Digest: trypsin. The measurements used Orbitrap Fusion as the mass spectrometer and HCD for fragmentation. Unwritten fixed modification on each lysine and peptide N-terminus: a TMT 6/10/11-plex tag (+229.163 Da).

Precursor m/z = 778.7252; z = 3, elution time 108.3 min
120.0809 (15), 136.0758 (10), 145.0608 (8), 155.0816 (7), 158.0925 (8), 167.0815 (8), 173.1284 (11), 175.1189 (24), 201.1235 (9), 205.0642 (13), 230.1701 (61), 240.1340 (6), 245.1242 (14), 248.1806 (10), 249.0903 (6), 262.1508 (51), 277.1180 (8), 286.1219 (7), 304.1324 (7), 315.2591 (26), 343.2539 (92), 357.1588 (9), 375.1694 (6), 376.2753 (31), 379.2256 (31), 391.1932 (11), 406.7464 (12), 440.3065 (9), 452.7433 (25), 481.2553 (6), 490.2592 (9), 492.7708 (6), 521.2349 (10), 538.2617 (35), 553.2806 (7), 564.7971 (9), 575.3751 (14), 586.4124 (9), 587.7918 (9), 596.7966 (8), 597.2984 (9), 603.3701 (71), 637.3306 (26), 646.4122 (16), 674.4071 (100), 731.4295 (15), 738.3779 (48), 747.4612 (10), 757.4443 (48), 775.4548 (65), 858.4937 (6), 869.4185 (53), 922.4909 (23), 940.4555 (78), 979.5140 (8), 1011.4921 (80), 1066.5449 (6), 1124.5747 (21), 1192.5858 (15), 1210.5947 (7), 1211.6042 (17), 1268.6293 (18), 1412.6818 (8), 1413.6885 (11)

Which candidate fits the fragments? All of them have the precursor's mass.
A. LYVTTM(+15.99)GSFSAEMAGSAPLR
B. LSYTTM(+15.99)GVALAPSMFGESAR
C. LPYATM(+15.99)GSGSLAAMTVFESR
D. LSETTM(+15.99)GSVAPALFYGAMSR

LPYATM(+15.99)GSGSLAAMTVFESR (C).

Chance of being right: 99%
Peak assignments:
ion	m/z
imm(F)	120.08
imm(Y)	136.08
GS internal	145.06
y1-NH3	158.09
SL-CO internal	173.13
y1	175.12
SL internal	201.12
M(+15.99)G internal	205.06
intact tag	230.17
y2-NH3	245.12
TM(+15.99) internal	249.09
y2	262.15
FE internal	277.12
AMT-H2O internal	286.12
AMT internal	304.13
a1	315.26
b1	343.25
AAMT internal	375.17
y3	391.19
b2	440.31
y4-NH3	521.23
y4	538.26
a3	575.38
y11-H2O^2+	597.30
b3	603.37
y5	637.33
a4	646.41
b4	674.41
y6	738.38
a5	747.46
b5-H2O	757.44
b5	775.45
b6-CH4SO	858.49
y7	869.42
b6	922.49
y8	940.46
b7	979.51
y9	1011.49
b8	1066.54
y10	1124.57
b10-H2O	1192.59
b10	1210.59
y11	1211.60
y12	1268.63
y14	1412.68
y14 isotope	1413.69